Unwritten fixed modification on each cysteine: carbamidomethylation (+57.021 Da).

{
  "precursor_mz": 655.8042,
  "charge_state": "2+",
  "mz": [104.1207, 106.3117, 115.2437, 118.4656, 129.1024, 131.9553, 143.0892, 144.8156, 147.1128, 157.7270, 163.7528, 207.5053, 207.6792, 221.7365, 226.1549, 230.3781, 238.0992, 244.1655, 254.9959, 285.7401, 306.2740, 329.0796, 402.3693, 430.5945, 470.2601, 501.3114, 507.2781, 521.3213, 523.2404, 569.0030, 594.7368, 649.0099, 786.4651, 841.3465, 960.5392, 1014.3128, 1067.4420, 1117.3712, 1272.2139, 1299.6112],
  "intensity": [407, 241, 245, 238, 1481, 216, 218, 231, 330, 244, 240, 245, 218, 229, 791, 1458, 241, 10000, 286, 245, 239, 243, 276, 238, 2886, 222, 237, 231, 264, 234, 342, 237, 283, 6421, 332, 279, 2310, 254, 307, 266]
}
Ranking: {"YNERYDPEPK": 0.90}
Formula: C58H83N15O20
Monoisotopic mass: 1309.5939 Da
Backbone bonds with an ion: 3 of 9
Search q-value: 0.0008
From protein: Clathrin interactor 1 (Clint1, Q99KN9)
Organism: Mus musculus
Neutral mass: 1309.594 Da
Explained peaks: 129.1024 y1-H2O | 147.1128 y1 | 226.1549 y2-H2O | 244.1655 y2 | 470.2601 y4 | 841.3465 b6 | 1067.4420 b8

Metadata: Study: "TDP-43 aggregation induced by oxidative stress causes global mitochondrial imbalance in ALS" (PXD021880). The sample was sourced from Mus musculus. Protease for the digest: trypsin. Spectra were acquired on Q Exactive HF. The software merged each recognised isotope cluster into one peak at charge 1.